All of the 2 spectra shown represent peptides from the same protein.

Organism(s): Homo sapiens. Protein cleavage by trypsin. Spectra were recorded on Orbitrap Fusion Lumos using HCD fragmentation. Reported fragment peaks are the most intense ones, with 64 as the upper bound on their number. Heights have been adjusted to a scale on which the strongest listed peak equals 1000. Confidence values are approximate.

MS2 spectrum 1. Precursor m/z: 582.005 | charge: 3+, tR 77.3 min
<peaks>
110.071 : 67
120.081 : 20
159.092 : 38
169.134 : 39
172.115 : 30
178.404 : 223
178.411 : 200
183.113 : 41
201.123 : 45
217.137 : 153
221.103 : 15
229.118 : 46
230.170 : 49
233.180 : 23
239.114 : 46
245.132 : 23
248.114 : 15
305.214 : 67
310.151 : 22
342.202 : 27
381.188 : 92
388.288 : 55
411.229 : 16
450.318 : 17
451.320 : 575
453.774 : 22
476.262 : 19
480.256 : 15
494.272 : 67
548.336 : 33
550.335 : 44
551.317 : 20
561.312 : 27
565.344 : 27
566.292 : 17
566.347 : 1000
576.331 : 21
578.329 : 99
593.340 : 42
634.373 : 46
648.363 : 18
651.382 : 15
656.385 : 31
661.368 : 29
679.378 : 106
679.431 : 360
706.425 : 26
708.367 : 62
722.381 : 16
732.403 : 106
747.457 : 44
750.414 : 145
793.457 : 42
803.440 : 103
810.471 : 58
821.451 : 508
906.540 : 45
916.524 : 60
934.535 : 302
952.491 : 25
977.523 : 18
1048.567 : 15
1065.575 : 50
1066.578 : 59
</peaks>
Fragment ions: 110.07 [imm(H)], 201.12 [a2], 217.14 [int. LM-CO], 221.10 [int. HT-H2O], 229.12 [b2], 239.11 [int. HT], 245.13 [int. LM], 305.21 [intact tag], 310.15 [int. HTA], 342.20 [b3], 381.19 [int. HTAA], 411.23 [b8 2+], 451.32 [y1], 548.34 [y2-H2O], 550.34 [a5], 566.35 [y2], 576.33 [p-NH3 3+], 578.33 [b5], 651.38 [a6], 661.37 [b6-H2O], 679.38 [b6], 679.43 [y3], 732.40 [b7-H2O], 750.41 [b7], 793.46 [a8], 803.44 [b8-H2O], 810.47 [y4], 821.45 [b8], 906.54 [a9], 916.52 [b9-H2O], 934.54 [b9], 1065.58 [b10], 1066.58 [b10 iso1]
Ranking:
#1 LDLVHTAALMLDK(tmtpro): 0.99

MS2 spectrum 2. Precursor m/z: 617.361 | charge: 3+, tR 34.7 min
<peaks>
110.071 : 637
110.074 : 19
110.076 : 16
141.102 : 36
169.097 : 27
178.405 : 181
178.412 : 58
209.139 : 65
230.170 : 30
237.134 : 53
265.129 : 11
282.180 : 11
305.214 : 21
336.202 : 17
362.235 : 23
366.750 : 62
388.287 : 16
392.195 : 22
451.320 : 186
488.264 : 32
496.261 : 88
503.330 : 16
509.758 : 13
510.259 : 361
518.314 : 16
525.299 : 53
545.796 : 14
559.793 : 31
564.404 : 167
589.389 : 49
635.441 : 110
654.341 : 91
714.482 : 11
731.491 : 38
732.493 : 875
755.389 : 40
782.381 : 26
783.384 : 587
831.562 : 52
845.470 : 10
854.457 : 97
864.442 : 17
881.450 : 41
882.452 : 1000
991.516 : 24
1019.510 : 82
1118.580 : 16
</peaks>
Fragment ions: 110.07 [imm(H)], 141.10 [int. PA-CO], 169.10 [int. PA], 209.14 [int. VH-CO], 237.13 [int. VH], 282.18 [int. PAL], 305.21 [intact tag], 336.20 [int. VHV], 362.24 [b1], 366.75 [y4 2+], 451.32 [y1], 510.26 [b6 2+], 525.30 [b2], 559.79 [b7 2+], 564.40 [y2], 635.44 [y3], 654.34 [b3], 714.48 [y4-H2O], 732.49 [y4], 755.39 [a4], 783.38 [b4], 831.56 [y5], 854.46 [a5], 864.44 [b5-H2O], 882.45 [b5], 991.52 [a6], 1019.51 [b6], 1118.58 [b7]
Ranking:
#1 (tmtpro)-GYEEVHVPALK(tmtpro): 0.99

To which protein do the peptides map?
U5 small nuclear ribonucleoprotein 200 kDa helicase (SNRNP200, O75643).